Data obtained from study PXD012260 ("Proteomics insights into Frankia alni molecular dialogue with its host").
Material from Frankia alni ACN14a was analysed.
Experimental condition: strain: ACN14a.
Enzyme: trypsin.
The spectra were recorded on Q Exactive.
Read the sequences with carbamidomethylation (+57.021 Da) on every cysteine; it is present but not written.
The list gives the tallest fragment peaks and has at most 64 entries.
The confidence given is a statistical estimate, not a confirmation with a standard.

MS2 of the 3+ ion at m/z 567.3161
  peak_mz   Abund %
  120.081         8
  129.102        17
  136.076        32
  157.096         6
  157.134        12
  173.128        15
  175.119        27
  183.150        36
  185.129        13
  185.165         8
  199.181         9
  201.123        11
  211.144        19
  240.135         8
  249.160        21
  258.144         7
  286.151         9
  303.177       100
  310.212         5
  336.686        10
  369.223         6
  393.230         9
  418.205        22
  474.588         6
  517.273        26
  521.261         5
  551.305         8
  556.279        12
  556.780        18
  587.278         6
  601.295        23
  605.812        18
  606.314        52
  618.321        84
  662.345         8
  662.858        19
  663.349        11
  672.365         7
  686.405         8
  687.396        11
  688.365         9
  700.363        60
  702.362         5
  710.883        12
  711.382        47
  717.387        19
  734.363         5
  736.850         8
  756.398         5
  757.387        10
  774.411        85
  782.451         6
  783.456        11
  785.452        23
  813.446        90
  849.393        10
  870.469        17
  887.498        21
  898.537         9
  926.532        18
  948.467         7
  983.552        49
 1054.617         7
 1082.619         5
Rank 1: ISRDEVLLGVTVDQR, firm
Molecular formula: C72H126N22O25
Cleavages seen: 12 of 14
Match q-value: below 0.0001
Source protein: Uncharacterized protein (FRAAL2323, Q0RNB7)
Position in protein: 351-365
Observed mass: 1698.926 Da
Order not fixed by the main ion series: I1-S2, D4-E5
Fragment annotation: 129.102 int GV-CO | 157.096 int GV | 173.128 a2 | 175.119 y1 | 201.123 b2 | 240.135 int GVT-H2O | 258.144 int GVT | 286.151 y2-NH3 | 303.177 y2 | 418.205 y3 | 517.273 y4 | 601.295 b5 | 618.321 y5 | 672.365 y12(2+) | 700.363 b6 | 717.387 y6 | 756.398 y7-H2O | 757.387 y7-NH3 | 774.411 y7 | 785.452 a7 | 813.446 b7 | 870.469 y8-NH3 | 887.498 y8 | 898.537 a8 | 926.532 b8 | 983.552 b9 | 1082.619 b10